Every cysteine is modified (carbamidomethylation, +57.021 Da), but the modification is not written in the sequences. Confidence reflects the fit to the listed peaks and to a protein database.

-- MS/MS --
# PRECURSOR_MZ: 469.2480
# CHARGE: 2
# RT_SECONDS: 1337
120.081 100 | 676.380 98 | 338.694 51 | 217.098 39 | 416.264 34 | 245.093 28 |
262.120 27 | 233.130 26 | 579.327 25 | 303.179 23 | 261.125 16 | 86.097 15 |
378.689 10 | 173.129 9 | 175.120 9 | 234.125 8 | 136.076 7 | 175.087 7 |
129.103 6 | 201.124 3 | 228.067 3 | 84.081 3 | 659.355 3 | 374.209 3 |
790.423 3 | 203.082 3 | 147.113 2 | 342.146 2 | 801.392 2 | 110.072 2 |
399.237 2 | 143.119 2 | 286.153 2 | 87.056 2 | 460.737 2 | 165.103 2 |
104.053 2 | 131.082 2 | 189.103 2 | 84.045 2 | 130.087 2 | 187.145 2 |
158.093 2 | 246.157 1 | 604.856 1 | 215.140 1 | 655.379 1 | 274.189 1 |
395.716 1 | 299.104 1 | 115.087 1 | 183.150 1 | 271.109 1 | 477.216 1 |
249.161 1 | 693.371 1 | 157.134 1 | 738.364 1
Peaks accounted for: y1 175.120 | y2 246.157 | y3 303.179 | y4 416.264 | y5 579.327 | y6 676.380 | y6++ 338.694 | y7 790.423 | y7++ 395.716 | b2 262.120 | y1-NH3 158.093 | y3-NH3 286.153 | y4-NH3 399.237 | y6-NH3 659.355 | b2-NH3 245.093 | b3-NH3 342.146 | a2 234.125 | precursor-NH3++ 460.737 | internal PY-CO 233.130 | internal PY 261.125 | internal PYI 374.209 | Imm-L/I 86.097 | Imm-N 87.056 | Imm-F 120.081 | Imm-Y 136.076
Putative peptide: FNPYIGAR
Confidence in the match: 0.99
Mods: none
Chemical formula: C44H64N12O11
Calculated monoisotopic mass: 936.4818 Da
Precursor error: -0.3 ppm
Cleavages seen: 7 of 7
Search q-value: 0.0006
Stretches of unproven order: none

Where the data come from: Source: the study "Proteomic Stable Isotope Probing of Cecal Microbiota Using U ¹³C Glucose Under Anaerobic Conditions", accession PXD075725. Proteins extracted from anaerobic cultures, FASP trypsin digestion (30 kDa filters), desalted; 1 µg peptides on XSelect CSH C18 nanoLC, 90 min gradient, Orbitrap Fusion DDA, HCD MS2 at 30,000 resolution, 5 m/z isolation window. Sample conditions: organism: mouse cecal microbiota; treatment: 100% U-13C glucose labelling; medium: deoxygenated M9 medium with 0.3 g/L sodium thioglycolate; setting: anaerobic incubation. Peptides were produced with trypsin as the protease. The fragmentation method was HCD, and the measurements were made on Orbitrap Fusion Lumos.